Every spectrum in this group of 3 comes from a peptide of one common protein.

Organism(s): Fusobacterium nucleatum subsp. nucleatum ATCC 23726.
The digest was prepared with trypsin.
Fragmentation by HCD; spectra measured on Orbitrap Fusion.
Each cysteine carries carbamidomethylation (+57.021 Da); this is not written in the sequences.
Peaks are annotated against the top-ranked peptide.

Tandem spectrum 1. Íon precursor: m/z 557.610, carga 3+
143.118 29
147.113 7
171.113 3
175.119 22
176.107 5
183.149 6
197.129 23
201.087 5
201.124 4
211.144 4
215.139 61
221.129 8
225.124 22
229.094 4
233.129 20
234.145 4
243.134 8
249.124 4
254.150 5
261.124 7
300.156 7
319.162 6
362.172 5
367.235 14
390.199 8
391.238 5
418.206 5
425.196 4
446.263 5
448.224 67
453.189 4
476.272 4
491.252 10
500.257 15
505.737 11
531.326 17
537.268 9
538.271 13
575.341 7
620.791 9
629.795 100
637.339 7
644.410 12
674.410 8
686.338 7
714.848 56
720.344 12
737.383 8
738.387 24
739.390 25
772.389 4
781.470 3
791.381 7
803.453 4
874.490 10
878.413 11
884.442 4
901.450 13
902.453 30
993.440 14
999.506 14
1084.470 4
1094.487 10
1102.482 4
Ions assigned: y1 +R 175.119; y3 +NE 418.206; y7^2 448.224; y8^2 +D 505.737; y10^2 +FT 629.795; y11^2 +I 686.338; y12^2 +G 714.848; b2 +EL 243.134; b3 +G 300.156; y5-NH3 720.344; y6-NH3 791.381; y7-NH3 878.413; y8-NH3 993.440; y9-NH3 1094.487; y10-H2O^2 620.791; b2-H2O 225.124; a2 215.139; internal-LG-CO 143.118; internal-LG 171.113; internal-FT-CO 221.129; internal-FT 249.124
Top candidate: ELGIFTDSAYRNER
Reliability: almost certain

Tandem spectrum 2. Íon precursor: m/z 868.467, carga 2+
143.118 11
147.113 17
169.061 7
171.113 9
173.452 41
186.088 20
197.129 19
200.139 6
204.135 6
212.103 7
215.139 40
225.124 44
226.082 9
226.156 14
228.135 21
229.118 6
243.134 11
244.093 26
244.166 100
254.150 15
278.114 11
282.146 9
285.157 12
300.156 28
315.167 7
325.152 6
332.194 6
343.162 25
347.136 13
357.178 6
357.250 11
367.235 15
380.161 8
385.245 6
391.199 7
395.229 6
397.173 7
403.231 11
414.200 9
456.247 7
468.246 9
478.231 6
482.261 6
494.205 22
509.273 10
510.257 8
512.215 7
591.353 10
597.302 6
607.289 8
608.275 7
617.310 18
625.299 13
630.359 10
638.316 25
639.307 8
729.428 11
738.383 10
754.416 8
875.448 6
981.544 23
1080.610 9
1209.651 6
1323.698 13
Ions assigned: y1 +K 147.113; y2 +P 244.166; y3 +I 357.250; y5 +SF 591.353; y6 +Y 754.416; y8 +IN 981.544; y9 +V 1080.610; y10 +E 1209.651; y11 +N 1323.698; b2 +EL 243.134; b3 +G 300.156; y2-H2O 226.156; b2-H2O 225.124; b3-H2O 282.146; b4-H2O 395.229; b5-H2O 509.273; b5-NH3 510.257; b6-H2O 638.316; a2 215.139; internal-LG-CO 143.118; internal-LG 171.113; internal-LN-CO 200.139; internal-NE-H2O 226.082; internal-LN 228.135; internal-EV 229.118; internal-NE 244.093; internal-NY 278.114; internal-GLN 285.157; internal-NEV-H2O 325.152; internal-NEV 343.162; internal-LNE 357.178; internal-INY 391.199; internal-GLNE 414.200; internal-LNEV 456.247; internal-INYS 478.231; internal-NYSF 512.215
Top candidate: ELGLNEVINYSFIPK
Reliability: almost certain

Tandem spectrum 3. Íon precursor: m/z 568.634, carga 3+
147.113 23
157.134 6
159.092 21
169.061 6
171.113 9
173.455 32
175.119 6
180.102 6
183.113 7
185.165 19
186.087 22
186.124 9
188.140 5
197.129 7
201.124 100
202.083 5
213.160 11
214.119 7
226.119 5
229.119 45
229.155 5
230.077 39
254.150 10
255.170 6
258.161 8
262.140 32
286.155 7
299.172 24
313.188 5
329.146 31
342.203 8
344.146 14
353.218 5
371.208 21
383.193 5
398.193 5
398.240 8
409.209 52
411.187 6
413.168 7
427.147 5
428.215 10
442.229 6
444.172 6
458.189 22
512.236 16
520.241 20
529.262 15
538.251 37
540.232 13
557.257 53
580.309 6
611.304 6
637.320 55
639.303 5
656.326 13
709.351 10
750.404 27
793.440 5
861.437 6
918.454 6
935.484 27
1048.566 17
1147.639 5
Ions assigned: y1 +K 147.113; y2 +D 262.140; y3 +F 409.209; y4 +E 538.251; y5 +V 637.320; y6 +I 750.404; y8 +GQ 935.484; y9 +I 1048.566; y10 +V 1147.639; b2 +DL 229.119; b3 +D 344.146; b4 +N 458.189; b5 +V 557.257; b6 +V 656.326; y4-H2O 520.241; y7-NH3 861.437; y8-NH3 918.454; b5-NH3 540.232; b6-NH3 639.303; a2 201.124; a5 529.262; internal-IG 171.113; internal-VI-CO 185.165; internal-GQ 186.087; internal-NV-CO 186.124; internal-DN-CO 202.083; internal-VI 213.160; internal-NV 214.119; internal-DN 230.077; internal-IGQ 299.172; internal-NVV 313.188; internal-DNV 329.146; internal-IVE 342.203; internal-VIGQ 398.240; internal-DNVV 428.215; internal-LDNV 442.229
Top candidate: DLDNVVIGQIVEFDK
Reliability: almost certain

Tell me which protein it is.
Phenylalanine--tRNA ligase beta subunit (pheT, Q8RHB5).

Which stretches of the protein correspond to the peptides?
DLDNVVIGQIVEFDK (41-55), ELGIFTDSAYRNER (350-363), ELGLNEVINYSFIPK (505-519).

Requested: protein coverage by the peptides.
Residue count: 44 covered of 798 total (6%).